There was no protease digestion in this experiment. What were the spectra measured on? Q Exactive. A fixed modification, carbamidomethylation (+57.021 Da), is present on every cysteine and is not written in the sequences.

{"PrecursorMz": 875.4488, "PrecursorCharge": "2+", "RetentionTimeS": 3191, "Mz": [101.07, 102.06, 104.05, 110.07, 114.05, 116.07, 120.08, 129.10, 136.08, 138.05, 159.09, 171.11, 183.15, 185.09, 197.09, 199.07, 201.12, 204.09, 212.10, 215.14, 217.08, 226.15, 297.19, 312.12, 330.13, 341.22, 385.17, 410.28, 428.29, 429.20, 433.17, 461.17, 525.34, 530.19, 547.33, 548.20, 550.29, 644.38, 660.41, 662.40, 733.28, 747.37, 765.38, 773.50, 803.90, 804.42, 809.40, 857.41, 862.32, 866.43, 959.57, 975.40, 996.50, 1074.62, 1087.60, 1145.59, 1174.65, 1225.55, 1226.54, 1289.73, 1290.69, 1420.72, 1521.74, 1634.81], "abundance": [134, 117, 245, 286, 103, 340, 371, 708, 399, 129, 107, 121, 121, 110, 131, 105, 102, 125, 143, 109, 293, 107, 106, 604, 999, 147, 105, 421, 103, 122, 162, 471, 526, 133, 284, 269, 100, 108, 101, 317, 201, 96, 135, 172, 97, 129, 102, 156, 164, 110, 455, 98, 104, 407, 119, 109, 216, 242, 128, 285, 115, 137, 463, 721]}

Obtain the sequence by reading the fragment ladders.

The precursor m/z of 875.4488 at charge 2+ translates to a neutral mass of 1748.883 Da.

With water plus a proton (19.018) as the starting point, the y ladder from the C-terminus reads:
y1 116.07: +97.05 = P
y? 428.29: +312.22 = possibly R + R
y? 525.34: +97.05 = P
y? 662.40: +137.06 = H
y? 1074.62: +412.22 = a stretch of undetermined residues
y? 1289.73: +215.11 = a mass that would fit K + S, or N + T, or Q + S
Whole peptide (MH+) minus the last y ion: 460.16 = a stretch of undetermined residues

b ions, from the N-terminus, starting at a proton (1.007):
b1 114.05: +113.04 = A with the terminal +42.01
b3 330.13: +216.08 = a mass that would fit D + T, or E + S
b4 461.17: +131.04 = M
b5 548.20: +87.03 = S
b7 733.28: +185.08 = a mass that would fit A + N, or G + Q
b8 862.32: +129.04 = E
b9 975.40: +113.08 = L/I
b11 1225.55: +250.15 = a mass that would fit H + L/I
b? 1521.74: +296.19 = a stretch of undetermined residues
b? 1634.81: +113.07 = L/I
Last b -> MH+ - H2O (whole peptide): 97.07 = P

From b 548.20, y 1074.62 and the neutral mass: 128.08 = Q
From b 733.28, y 1074.62 and the neutral mass: 57.00 = G
From b 975.40, y 662.40 and the neutral mass: 113.10 = L/I
From b 1521.74, y 428.29 and the neutral mass: 199.13 = a mass that would fit A + K

Partial sequence: [Acetyl]-A<gap 216.08>MSQGELLHP<gap 199.13>LP. I and L are not distinguished.

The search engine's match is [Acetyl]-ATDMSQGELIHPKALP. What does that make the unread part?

216.08: TD, 216.075 by calculation
199.13: KA, 199.132 by calculation
Its calculated mass is 1748.877 Da, and the precursor gives 1748.883.

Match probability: 99%
What each peak is: 101.07 [Imm-Q] | 102.06 [Imm-E] | 104.05 [Imm-M] | 110.07 [Imm-H] | 114.05 [b1+] | 116.07 [y1+] | 197.09 [b2-H2O+] | 199.07 [internal TD-H2O] | 217.08 [internal TD] | 226.15 [internal PK] | 297.19 [internal PKA] | 312.12 [b3-H2O+] | 330.13 [b3+] | 410.28 [y4-H2O+] | 428.29 [y4+] | 433.17 [a4+] | 461.17 [b4+] | 525.34 [y5+] | 530.19 [b5-H2O+] | 548.20 [b5+] | 662.40 [y6+] | 733.28 [b7+] | 809.40 [b15-NH3++] | 862.32 [b8+] | 866.43 [precursor-H2O++] | 975.40 [b9+] | 1074.62 [y10+] | 1225.55 [b11+] | 1289.73 [y12+] | 1521.74 [b14+] | 1634.81 [b15+]